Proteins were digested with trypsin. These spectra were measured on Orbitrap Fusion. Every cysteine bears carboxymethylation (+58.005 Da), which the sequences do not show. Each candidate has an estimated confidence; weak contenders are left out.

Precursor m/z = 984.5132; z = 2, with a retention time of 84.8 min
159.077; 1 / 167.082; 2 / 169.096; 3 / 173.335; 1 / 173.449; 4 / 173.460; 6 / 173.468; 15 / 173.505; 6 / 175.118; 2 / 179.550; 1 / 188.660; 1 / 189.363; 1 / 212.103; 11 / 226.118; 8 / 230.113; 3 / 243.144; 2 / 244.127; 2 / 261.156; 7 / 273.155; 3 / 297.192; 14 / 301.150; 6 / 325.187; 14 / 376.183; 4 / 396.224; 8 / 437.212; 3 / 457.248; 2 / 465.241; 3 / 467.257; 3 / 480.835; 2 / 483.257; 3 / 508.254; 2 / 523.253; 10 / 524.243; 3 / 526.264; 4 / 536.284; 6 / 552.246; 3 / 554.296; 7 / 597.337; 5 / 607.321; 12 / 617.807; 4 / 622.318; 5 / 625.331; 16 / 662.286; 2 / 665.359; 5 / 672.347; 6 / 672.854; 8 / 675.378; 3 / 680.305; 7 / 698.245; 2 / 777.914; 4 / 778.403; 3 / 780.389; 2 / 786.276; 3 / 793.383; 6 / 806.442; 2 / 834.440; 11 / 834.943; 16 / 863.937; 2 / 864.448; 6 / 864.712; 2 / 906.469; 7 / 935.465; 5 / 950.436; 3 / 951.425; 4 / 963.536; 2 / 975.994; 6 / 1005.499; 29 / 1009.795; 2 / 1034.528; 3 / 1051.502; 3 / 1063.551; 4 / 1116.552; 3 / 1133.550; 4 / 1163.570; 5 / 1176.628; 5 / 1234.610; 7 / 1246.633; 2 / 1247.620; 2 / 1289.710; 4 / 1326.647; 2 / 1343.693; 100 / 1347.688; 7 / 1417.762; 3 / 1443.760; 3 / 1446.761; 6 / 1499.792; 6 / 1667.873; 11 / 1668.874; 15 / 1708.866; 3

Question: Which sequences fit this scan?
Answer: ASAAPAGVPLQPQDLEFTR
Probability correct: 0.99
Next best: none found

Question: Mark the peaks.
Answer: 175.118 [y1]; 665.359 [y5]; 780.389 [y6]; 1005.499 [y8]; 1133.550 [y9]; 1246.633 [y10]; 1343.693 [y11]; 672.347 [y11^2+]; 1499.792 [y13]; 1667.873 [y15]; 834.440 [y15^2+]; 159.077 [b2]; 230.113 [b3]; 301.150 [b4]; 526.264 [b7]; 625.331 [b8]; 963.536 [b11]; 1326.647 [y11-NH3]; 212.103 [b3-H2O]; 508.254 [b7-H2O]; 607.321 [b8-H2O]; 273.155 [a4]; 597.337 [a8]; 975.994 [p-NH3^2+]; 169.096 [internal AP]; 226.118 [internal QP]; 325.187 [internal PAGV]; 467.257 [internal LQPQ]; 672.854 [y11^2+ M+1]; 834.943 [y15^2+ M+1]; 1668.874 [y15 M+1]

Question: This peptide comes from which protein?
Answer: Cytochrome b-c1 complex subunit 2, mitochondrial (A0A480ZC83), residues 27 to 45; number of other genes with the same peptide: 6.

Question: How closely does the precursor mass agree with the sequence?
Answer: m/z (calc) = 984.5129; error = +0.3 ppm.